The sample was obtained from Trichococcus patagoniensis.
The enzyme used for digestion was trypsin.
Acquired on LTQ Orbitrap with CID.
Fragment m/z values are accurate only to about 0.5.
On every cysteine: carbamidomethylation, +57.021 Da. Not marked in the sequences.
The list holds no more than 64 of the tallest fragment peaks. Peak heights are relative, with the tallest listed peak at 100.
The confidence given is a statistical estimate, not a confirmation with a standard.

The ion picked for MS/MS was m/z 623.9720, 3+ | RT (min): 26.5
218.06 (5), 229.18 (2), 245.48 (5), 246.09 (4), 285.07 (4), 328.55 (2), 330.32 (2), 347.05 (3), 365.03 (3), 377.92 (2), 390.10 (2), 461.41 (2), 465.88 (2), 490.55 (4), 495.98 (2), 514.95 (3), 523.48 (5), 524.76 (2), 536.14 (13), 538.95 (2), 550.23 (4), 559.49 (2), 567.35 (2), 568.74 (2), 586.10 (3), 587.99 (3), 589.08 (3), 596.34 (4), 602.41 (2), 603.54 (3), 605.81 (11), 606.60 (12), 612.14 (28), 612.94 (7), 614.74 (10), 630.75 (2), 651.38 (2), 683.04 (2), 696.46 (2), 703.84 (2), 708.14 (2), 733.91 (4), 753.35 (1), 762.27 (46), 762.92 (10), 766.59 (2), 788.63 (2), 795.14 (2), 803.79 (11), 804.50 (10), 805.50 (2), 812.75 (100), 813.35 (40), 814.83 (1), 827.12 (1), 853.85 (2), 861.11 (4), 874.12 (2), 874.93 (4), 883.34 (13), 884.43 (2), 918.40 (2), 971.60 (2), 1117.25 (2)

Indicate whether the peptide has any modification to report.
None to report.

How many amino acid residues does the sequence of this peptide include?
A total of 17 residues.

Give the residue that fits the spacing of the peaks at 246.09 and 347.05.
A gap of 100.96 fits threonine (T), residue mass 101.05.

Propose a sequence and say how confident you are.
NMTGSDFAEITKTTPEK
Certainty: near certain, 99%
Next best: none

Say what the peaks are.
[(812.75, "y15^2+"), (762.27, "y14^2+"), (803.79, "y15-H2O^2+"), (804.50, "y7"), (218.06, "a2"), (246.09, "b2"), (733.91, "y13^2+"), (347.05, "b3"), (586.10, "y16^3+"), (559.49, "y10^2+"), (524.76, "b10-H2O^2+"), (805.50, "y7 13C")]

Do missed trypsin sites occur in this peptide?
1, on the C-terminal side of K12.

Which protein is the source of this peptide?
Large ribosomal subunit protein uL2 (rplB, A0A2T5IPC1), residues 15 to 31.

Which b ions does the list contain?
b2 and b3.